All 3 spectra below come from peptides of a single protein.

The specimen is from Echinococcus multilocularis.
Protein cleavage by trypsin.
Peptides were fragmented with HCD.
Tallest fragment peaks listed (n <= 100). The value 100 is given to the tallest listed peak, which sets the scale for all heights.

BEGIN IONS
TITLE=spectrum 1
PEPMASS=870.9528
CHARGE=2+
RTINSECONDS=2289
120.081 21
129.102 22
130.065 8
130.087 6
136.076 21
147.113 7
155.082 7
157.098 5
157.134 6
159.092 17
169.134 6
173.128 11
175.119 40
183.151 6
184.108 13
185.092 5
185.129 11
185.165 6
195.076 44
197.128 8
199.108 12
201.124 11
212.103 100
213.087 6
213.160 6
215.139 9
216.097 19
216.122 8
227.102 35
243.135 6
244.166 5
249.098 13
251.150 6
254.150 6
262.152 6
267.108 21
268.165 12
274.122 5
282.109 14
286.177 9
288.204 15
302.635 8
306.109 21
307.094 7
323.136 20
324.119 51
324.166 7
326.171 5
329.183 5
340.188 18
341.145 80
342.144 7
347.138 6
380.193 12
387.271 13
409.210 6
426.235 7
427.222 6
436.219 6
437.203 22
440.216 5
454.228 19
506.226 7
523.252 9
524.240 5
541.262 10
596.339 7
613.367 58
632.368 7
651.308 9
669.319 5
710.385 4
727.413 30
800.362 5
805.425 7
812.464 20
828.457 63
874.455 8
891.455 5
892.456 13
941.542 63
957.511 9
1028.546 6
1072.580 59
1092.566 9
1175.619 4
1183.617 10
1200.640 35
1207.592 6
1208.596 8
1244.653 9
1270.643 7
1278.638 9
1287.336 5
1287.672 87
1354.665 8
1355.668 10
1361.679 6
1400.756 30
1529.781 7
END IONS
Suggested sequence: NPELSQMLTNPEVLR
Assignment confidence: 0.99
Lower-ranked matches: none found
Matched peaks: internal LS-CO 173.128, y1 175.119, a2 184.108, internal VL-CO 185.165, b2-NH3 195.076, internal LT-H2O 197.128, internal PE-CO 199.108, internal LS 201.124, b2 212.103, internal VL 213.160, internal LT 215.139, internal SQ 216.097, internal PE 227.102, internal EL 243.135, y2 288.204, b3-H2O 323.136, b3-NH3 324.119, internal PEV 326.171, internal LSQ 329.183, internal PEL 340.188, b3 341.145, internal SQM 347.138, y3 387.271, a4 426.235, internal PELS 427.222, b4-H2O 436.219, b4-NH3 437.203, internal NPEV 440.216, b4 454.228, b5-H2O 523.252, b5-NH3 524.240, b5 541.262, y5-NH3 596.339, y5 613.367, b6-H2O 651.308, b6 669.319, y6-NH3 710.385, y6 727.413, b7 800.362, y7 828.457, y8 941.542, y9 1072.580, y10-NH3 1183.617, y10 1200.640, y11-NH3 1270.643, y11 1287.672, y12 1400.756

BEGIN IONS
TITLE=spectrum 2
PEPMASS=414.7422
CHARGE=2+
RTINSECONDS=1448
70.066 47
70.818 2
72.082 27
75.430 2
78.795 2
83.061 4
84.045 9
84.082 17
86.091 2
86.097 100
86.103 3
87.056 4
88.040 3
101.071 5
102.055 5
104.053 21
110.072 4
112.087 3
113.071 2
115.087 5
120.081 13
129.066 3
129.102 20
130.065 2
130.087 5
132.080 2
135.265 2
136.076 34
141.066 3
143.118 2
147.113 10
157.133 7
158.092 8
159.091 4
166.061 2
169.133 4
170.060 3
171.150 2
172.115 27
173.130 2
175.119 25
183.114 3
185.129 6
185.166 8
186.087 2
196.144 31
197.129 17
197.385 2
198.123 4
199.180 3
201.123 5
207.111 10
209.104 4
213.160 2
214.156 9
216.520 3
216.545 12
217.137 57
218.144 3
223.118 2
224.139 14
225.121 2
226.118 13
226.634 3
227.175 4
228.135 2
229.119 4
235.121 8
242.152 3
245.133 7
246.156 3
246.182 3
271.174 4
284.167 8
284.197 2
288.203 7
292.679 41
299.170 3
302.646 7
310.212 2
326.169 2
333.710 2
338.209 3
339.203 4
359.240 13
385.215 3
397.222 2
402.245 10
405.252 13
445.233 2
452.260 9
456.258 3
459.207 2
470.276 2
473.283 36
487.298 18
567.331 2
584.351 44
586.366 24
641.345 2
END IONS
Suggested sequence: MLPQLAR
Assignment confidence: 0.99
Lower-ranked matches: none found
Matched peaks: imm(P) 70.066, imm(Q-NH3) 84.045, imm(L/I) 86.097, imm(Q) 101.071, imm(M) 104.053, imm(R-NH3) 112.087, internal LA-CO 157.133, y1-NH3 158.092, y1 175.119, internal LA 185.129, internal PQ-CO 198.123, internal QL-CO 214.156, a2 217.137, internal PQ 226.118, internal QL 242.152, b2 245.133, y2 246.156, y5-NH3++ 284.167, y5++ 292.679, internal LPQ 339.203, y3 359.240, y4-NH3 470.276, y4 487.298, y5 584.351

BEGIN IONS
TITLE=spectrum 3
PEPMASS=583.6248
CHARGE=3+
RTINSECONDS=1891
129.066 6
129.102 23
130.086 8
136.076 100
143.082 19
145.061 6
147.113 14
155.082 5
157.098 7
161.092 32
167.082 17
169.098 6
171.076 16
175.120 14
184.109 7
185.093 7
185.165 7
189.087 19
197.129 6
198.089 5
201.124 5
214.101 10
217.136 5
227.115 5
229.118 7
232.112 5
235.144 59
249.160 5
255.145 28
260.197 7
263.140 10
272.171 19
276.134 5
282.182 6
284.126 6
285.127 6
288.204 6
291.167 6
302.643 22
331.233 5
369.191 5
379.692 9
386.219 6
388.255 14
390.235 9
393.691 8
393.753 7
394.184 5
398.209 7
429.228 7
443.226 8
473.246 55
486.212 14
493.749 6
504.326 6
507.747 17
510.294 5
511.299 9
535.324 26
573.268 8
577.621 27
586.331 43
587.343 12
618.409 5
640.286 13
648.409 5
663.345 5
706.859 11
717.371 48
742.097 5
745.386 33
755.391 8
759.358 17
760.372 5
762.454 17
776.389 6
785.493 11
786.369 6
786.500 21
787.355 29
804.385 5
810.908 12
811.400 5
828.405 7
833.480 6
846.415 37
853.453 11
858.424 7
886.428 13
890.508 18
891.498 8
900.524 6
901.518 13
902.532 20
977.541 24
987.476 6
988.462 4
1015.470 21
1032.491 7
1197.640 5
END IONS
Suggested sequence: QMSRPGFVEMLSNPR
Assignment confidence: 0.99
Lower-ranked matches: none found
Matched peaks: y1 175.120, a2 232.112, y2-NH3 255.145, y2 272.171, y3-NH3 369.191, y3 386.219, b7-H2O++ 393.691, b7-NH3++ 394.184, b8-H2O++ 443.226, y4 473.246, b4-NH3 486.212, b9-H2O++ 507.747, b10-H2O++ 573.268, p-H2O+++ 577.621, y5 586.331, b6-NH3 640.286, y6 717.371, y13++ 745.386, a7 776.389, b7-H2O 786.369, b7-NH3 787.355, b7 804.385, y14++ 810.908, y7-H2O 828.405, y7 846.415, b8-NH3 886.428, b9-NH3 1015.470, b9 1032.491
Likely interfering peptide: TSSGANIFGALK, charge 2, m/z 583.32; its peaks: y1 147.113, b2 189.087, y2 260.197, y3 331.233, y4 388.255, y5 535.324, y6 648.409, y7 762.454, y9 890.508, y10 977.541

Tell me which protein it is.
Ubiquilin 1 (EmuJ_000262500, A0A087W2T2).

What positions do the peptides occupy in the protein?
NPELSQMLTNPEVLR (182-196), MLPQLAR (378-384), QMSRPGFVEMLSNPR (385-399).

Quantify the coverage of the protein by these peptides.
37 of 548 amino acid residues (7%).